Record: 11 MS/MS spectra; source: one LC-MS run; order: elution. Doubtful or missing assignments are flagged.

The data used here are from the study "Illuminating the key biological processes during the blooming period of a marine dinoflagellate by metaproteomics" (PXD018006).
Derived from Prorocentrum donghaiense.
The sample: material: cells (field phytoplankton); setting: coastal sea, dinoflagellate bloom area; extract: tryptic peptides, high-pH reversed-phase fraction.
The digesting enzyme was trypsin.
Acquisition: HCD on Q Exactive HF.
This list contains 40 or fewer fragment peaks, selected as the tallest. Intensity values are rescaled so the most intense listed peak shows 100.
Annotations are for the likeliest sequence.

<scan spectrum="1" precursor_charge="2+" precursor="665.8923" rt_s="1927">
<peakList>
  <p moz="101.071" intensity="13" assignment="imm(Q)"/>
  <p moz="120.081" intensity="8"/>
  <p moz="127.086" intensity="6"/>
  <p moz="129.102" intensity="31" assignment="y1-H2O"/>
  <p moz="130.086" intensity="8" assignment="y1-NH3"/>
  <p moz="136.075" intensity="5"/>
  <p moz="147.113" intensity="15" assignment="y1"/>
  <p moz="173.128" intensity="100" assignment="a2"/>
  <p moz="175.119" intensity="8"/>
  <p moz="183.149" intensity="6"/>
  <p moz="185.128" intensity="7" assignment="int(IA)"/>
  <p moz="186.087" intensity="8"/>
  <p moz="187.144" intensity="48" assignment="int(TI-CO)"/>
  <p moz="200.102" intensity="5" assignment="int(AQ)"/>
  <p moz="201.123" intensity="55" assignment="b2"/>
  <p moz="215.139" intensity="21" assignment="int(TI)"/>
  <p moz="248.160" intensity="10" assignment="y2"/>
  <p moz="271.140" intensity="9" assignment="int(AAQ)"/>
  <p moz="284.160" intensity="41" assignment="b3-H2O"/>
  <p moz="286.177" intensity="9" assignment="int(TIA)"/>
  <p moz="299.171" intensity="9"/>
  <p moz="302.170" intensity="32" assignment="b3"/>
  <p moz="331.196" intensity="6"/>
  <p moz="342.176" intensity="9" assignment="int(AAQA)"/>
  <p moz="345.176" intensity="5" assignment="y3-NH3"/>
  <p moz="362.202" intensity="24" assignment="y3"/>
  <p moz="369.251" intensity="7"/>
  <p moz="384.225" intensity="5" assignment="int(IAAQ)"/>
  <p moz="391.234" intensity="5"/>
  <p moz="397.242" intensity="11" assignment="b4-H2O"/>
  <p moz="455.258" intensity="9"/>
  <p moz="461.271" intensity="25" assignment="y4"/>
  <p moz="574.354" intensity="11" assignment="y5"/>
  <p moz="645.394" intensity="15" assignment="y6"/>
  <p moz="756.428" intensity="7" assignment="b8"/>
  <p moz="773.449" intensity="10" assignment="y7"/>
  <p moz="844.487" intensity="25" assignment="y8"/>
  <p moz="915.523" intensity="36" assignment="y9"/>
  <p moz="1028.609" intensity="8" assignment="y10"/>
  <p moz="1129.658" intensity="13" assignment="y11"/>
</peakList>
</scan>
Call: TVTIAAQAIVNTK isolated at M+1 [0.99]
Molecular formula: C58H104N16O19; Backbone bonds with an ion: 11 of 12; Source protein: Uncharacterized protein (PCOR1329_LOCUS81184, A0ABN9XZB0)

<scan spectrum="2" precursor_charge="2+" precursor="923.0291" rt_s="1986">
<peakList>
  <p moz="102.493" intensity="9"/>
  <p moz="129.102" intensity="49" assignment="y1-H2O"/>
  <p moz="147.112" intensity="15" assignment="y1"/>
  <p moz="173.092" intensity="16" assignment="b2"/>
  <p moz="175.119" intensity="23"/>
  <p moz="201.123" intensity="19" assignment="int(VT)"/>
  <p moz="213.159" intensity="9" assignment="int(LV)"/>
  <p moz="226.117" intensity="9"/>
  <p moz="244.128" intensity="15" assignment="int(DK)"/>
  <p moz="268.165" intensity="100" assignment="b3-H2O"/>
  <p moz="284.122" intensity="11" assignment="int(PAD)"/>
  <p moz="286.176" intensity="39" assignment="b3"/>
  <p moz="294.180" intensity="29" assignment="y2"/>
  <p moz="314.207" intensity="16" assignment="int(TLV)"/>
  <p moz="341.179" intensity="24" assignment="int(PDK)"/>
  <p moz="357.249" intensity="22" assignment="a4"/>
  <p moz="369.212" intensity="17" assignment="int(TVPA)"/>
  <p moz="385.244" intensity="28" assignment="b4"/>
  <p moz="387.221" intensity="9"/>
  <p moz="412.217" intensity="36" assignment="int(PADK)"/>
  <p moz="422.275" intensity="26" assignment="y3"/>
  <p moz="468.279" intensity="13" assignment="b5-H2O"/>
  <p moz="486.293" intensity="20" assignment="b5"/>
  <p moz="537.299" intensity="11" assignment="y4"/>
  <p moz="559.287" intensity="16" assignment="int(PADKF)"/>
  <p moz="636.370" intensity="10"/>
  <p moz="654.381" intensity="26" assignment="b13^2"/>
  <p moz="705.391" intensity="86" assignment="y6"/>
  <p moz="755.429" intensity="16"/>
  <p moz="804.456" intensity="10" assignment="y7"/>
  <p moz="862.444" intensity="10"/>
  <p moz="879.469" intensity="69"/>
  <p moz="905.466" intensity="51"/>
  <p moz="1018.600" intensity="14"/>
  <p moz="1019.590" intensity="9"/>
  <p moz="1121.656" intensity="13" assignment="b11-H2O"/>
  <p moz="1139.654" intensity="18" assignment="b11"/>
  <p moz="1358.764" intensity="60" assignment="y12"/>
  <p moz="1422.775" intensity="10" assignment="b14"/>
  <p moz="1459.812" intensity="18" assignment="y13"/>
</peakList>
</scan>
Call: ATLVTPDKLTVPADKFK isolated at M+1 [0.99]
Molecular formula: C85H142N20O25; Backbone bonds with an ion: 10 of 16; Source protein: Nucleoside-diphosphate kinase (PCOR1329_LOCUS18876, A0ABN9RCM9)

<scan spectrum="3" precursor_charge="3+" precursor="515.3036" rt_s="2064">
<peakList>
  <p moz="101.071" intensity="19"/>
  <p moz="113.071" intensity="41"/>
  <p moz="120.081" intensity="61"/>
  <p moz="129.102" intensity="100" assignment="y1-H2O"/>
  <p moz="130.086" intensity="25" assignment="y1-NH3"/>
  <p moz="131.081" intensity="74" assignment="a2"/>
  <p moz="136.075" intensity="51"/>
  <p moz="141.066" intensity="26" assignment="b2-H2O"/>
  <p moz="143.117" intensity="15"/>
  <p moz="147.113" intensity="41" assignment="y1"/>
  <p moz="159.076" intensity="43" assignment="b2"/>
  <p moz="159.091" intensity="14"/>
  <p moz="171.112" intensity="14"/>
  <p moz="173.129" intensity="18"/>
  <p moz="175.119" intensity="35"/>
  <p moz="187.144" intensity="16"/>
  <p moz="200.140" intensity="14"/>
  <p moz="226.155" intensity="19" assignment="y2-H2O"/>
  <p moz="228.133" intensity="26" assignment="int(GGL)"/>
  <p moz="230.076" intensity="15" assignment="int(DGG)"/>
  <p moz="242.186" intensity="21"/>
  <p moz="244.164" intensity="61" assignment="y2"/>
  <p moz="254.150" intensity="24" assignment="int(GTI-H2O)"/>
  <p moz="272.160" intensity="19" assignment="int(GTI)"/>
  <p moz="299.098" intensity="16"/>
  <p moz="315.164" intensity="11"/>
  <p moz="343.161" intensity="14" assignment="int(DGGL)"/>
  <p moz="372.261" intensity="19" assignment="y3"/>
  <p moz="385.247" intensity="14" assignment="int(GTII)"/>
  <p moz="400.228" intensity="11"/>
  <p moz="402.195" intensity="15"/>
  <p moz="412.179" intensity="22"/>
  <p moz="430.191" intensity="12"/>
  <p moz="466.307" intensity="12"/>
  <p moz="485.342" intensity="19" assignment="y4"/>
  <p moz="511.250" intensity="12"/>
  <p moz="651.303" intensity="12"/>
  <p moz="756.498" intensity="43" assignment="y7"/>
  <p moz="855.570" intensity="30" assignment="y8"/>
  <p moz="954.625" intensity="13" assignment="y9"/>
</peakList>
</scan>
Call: GTSDGGLVVGTIIKPK isolated at M+2 [0.99]
Molecular formula: C68H120N18O22; Backbone bonds with an ion: 8 of 15; Source protein: ribulose-bisphosphate carboxylase (rbcL, U3NM23)

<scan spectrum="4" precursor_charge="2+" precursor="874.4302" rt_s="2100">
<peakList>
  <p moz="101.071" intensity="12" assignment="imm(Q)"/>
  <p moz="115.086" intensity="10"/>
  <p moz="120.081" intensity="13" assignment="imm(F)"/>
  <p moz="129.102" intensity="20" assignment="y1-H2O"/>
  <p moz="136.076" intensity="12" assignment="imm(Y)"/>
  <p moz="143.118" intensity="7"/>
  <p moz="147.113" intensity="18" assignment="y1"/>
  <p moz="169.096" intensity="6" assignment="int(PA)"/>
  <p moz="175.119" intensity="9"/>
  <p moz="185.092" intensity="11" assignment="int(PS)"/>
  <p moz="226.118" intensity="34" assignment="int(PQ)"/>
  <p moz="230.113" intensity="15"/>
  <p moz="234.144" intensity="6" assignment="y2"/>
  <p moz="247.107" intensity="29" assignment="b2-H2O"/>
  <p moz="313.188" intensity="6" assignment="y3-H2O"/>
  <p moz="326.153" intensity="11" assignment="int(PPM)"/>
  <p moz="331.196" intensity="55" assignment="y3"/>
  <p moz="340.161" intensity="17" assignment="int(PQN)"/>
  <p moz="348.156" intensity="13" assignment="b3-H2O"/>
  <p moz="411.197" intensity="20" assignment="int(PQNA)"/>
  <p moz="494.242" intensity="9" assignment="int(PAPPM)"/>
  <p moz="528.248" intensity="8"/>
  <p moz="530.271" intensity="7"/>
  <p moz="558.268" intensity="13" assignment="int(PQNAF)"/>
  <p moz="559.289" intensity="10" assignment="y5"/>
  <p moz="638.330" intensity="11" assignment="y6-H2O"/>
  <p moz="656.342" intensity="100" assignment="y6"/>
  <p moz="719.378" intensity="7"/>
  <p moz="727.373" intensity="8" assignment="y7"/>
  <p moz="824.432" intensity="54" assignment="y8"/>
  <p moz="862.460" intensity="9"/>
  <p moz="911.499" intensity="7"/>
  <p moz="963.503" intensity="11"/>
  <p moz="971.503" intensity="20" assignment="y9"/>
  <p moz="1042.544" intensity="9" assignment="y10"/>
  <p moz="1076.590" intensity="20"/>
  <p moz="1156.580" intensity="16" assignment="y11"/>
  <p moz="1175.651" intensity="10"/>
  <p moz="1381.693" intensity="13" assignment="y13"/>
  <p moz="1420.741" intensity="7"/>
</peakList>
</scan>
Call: YTTPQNAFPAPPMPSK isolated at M+1 [0.99]
Molecular formula: C80H119N19O23S; Backbone bonds with an ion: 11 of 15

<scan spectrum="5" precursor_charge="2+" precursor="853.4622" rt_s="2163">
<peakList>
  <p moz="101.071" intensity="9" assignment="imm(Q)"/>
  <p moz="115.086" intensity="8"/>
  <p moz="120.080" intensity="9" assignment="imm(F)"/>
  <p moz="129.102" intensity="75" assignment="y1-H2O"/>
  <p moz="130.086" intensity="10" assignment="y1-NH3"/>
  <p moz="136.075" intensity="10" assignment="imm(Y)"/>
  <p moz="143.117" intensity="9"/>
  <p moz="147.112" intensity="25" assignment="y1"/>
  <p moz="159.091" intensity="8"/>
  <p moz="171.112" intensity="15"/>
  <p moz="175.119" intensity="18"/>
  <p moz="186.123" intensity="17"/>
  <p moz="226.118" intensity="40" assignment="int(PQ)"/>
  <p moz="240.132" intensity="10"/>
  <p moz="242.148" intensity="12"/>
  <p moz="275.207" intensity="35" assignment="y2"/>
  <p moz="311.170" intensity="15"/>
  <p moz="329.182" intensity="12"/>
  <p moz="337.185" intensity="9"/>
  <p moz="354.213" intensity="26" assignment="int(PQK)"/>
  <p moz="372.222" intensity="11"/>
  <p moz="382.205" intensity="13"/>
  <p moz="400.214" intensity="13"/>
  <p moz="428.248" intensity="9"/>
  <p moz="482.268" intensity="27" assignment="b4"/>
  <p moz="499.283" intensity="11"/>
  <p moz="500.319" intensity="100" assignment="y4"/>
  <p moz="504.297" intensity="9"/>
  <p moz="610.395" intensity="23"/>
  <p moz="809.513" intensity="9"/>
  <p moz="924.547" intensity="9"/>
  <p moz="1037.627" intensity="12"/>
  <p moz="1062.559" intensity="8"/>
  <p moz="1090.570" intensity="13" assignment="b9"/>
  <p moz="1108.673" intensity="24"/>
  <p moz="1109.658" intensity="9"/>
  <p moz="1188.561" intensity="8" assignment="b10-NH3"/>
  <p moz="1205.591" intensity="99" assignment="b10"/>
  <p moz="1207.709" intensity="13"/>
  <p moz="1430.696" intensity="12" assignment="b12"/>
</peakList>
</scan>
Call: RLPDFAQYVDPQKK isolated at M+1 [0.85] / none of these [0.15]
Molecular formula: C78H121N21O22; Backbone bonds with an ion: 5 of 13

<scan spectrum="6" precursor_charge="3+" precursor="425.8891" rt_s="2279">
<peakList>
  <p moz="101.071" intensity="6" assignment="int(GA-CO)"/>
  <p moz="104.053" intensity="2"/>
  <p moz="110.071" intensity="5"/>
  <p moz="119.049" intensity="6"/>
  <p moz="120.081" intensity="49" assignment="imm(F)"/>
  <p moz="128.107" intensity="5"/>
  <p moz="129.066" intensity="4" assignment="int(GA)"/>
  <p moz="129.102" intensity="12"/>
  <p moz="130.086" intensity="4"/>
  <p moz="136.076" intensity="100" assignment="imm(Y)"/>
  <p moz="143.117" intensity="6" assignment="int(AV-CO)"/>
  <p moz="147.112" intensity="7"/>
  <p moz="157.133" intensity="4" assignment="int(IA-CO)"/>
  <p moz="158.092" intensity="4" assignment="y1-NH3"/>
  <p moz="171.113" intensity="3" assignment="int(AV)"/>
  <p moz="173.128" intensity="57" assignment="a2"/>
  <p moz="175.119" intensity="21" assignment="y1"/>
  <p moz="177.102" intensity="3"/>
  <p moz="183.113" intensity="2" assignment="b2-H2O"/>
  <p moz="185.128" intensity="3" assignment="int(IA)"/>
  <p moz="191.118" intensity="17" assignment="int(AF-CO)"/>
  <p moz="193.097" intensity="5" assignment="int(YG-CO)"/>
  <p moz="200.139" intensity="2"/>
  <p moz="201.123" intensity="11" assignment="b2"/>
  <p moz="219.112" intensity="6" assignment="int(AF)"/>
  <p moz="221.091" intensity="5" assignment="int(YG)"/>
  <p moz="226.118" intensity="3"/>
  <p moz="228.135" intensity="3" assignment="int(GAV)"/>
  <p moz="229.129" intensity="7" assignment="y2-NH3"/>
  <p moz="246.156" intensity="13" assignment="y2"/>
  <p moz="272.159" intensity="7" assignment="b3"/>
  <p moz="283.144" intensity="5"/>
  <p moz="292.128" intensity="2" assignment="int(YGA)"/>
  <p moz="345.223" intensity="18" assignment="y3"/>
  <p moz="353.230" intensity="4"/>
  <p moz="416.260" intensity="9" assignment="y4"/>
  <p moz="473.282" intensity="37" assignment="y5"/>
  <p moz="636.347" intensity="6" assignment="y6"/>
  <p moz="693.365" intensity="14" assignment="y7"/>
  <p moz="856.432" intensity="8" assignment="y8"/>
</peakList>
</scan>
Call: SIAFYGYGAVAR isolated at M+1 [0.99]
Molecular formula: C60H87N15O16; Backbone bonds with an ion: 10 of 11

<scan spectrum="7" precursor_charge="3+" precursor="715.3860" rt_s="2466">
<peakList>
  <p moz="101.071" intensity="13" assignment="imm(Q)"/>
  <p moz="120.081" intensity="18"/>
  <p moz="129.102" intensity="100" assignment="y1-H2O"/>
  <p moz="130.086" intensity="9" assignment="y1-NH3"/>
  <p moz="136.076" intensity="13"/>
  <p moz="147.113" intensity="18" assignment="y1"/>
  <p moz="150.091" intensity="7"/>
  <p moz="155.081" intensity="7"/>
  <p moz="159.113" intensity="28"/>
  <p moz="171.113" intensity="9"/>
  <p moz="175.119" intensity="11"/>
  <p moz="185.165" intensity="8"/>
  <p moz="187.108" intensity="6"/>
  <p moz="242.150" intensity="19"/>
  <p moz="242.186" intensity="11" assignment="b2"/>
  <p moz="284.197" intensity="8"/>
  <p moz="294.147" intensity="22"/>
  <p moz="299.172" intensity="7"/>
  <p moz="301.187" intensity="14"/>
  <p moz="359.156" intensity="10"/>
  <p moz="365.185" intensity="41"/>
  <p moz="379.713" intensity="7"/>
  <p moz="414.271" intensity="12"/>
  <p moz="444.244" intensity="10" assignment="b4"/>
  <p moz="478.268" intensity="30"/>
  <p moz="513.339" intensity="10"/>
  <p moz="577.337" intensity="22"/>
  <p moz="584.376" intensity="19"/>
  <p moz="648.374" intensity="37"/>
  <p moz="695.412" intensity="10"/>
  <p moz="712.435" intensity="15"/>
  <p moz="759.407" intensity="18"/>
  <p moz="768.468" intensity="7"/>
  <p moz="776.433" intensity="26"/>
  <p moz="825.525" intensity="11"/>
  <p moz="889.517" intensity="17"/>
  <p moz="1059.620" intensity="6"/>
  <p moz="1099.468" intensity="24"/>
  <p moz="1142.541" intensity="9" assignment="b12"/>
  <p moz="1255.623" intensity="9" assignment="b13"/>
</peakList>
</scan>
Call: LKDSPGSQNGTGLLQ[Deamidated]AIIAMK isolated at M+1 [0.60] / LKDSPGSQN[Deamidated]GTGLLQAIIAMK isolated at M+1 [0.10] / LKDSPGSQNGTGLLQAIIAMK isolated at M+2 [0.05] / none of these [0.25]
Deamidation and a 13C precursor both add about 1 Da.

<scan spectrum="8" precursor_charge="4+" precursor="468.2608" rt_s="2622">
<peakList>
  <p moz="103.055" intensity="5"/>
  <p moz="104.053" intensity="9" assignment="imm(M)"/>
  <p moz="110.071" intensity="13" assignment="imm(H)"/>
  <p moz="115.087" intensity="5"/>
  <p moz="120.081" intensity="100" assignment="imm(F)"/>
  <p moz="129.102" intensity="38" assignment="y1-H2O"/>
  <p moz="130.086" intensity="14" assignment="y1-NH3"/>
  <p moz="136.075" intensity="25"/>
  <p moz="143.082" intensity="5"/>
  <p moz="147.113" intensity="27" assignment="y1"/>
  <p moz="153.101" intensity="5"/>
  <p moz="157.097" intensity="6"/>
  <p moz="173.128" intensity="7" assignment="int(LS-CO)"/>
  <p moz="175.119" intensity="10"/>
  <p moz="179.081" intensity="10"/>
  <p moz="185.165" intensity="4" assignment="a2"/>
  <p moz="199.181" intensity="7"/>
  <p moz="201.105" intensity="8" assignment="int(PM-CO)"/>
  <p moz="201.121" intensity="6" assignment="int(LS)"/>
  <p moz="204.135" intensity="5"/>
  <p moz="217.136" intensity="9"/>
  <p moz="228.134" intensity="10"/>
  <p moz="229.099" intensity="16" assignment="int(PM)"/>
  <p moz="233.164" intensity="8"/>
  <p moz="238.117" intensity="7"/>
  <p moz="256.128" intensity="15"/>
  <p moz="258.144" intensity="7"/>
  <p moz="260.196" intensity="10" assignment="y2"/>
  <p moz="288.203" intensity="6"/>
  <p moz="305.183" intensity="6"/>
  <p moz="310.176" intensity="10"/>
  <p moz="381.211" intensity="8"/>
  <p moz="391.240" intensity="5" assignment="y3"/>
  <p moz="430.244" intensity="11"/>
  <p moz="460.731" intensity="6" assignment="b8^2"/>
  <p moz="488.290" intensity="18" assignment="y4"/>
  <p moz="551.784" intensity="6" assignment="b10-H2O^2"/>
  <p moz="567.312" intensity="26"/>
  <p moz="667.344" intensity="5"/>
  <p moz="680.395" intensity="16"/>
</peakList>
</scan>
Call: LVRPDHSDLSLFPMIK isolated at M+2 [0.90]
Molecular formula: C85H138N22O23S; Backbone bonds with an ion: 5 of 15; Source protein: UDP-glucose:glycoprotein glucosyltransferase (PCOR1329_LOCUS4790, A0ABN9PT28)

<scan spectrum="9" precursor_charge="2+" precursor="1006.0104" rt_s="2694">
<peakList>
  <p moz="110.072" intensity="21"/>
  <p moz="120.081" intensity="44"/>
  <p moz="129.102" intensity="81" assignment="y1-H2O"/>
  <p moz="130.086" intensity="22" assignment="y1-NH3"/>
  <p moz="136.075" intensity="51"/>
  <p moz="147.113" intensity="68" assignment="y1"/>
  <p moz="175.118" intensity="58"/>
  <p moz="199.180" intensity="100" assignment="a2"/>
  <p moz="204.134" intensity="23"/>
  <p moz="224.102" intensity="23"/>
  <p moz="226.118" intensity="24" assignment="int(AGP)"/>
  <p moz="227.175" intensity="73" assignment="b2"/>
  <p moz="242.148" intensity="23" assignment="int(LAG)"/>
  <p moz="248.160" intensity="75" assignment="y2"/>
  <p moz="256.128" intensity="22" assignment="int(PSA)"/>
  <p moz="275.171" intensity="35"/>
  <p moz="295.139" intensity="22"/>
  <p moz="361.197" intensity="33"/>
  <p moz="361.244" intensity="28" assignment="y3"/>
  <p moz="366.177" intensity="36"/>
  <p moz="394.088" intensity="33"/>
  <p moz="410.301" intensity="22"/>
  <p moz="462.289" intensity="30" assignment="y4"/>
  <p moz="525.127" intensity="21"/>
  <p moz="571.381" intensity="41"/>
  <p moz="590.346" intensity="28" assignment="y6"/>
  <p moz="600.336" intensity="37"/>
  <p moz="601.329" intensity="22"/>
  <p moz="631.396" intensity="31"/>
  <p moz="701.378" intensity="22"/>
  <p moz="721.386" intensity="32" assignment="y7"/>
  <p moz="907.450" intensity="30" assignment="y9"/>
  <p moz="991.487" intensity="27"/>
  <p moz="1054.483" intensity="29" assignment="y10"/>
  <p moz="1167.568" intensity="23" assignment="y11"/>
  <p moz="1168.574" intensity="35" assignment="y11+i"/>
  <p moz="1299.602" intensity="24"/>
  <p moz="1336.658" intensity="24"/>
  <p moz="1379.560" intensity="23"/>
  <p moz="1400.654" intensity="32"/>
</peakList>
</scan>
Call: ILAGPSATMLM[Oxidation]ADMGATITK isolated at M+2 [0.99]
Molecular formula: C85H149N21O28S3; Backbone bonds with an ion: 10 of 19; Source protein: Uncharacterized protein (PCOR1329_LOCUS71043, A0ABN9X0A9)

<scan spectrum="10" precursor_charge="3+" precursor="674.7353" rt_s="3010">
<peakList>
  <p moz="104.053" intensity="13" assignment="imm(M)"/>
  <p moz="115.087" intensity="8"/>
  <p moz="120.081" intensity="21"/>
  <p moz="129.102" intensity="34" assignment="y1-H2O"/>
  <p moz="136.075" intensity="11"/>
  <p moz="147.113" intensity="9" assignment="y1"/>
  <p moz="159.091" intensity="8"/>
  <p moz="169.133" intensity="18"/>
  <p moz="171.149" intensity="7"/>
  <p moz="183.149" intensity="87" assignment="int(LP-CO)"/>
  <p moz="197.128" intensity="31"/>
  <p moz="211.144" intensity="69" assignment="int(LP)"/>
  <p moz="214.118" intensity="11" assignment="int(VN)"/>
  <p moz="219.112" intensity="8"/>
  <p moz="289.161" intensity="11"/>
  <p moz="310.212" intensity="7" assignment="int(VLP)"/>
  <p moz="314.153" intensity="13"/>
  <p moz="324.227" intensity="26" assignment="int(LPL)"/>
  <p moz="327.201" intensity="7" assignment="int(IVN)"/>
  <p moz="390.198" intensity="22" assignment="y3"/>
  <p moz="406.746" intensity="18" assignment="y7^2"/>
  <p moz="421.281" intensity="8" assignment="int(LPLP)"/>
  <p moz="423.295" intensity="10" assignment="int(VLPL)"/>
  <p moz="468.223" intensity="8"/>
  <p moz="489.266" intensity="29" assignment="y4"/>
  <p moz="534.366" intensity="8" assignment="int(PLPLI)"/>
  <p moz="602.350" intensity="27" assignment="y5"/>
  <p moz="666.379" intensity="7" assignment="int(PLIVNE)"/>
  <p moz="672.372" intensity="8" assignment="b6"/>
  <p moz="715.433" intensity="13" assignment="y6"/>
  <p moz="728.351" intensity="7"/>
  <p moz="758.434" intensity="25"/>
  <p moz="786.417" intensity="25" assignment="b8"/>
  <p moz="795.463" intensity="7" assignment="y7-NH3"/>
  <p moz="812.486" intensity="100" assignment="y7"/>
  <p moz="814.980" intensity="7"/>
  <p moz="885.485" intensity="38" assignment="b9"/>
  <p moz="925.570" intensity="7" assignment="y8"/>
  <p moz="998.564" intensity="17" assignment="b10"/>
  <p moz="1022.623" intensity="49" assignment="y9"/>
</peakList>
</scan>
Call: LKEAMVGGVLPLPLIVNEK isolated at M+2 [0.99]
Molecular formula: C93H162N22O25S; Backbone bonds with an ion: 11 of 18; Source protein: UTP--glucose-1-phosphate uridylyltransferase (PCOR1329_LOCUS18765, A0ABN9RD88)

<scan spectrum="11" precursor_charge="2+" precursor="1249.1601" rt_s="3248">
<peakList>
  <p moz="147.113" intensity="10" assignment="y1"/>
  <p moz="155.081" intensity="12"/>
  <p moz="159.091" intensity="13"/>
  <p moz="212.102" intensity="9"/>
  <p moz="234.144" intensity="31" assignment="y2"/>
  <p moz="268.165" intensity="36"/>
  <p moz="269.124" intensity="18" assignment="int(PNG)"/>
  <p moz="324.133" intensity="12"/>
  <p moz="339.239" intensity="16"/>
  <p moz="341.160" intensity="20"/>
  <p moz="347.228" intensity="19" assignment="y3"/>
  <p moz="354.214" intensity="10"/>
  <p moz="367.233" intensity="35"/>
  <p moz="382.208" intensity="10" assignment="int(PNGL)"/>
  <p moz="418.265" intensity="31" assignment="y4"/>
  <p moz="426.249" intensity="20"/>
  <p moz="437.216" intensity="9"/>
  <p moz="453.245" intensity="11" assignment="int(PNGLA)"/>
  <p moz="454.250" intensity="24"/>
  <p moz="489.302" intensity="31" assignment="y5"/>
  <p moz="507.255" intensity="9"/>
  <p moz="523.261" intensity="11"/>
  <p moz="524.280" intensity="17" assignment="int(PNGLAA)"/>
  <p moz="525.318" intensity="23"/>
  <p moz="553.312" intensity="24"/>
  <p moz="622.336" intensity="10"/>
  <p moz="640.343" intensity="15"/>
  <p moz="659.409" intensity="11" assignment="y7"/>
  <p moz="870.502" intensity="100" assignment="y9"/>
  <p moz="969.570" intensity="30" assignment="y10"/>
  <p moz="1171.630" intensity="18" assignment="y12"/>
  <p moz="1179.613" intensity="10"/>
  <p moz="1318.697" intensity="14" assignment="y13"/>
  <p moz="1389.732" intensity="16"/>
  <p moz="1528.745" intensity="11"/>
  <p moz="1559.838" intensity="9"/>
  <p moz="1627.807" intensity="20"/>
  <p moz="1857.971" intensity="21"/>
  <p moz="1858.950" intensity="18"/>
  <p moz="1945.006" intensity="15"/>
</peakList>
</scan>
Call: FGGYLSPSAGLKFSDVPNGLAALSK isolated at M+1 [0.90]
Molecular formula: C115H178N28O34; Backbone bonds with an ion: 10 of 24; Source protein: Uncharacterized protein (PCOR1329_LOCUS47124, A0ABN9UBU8)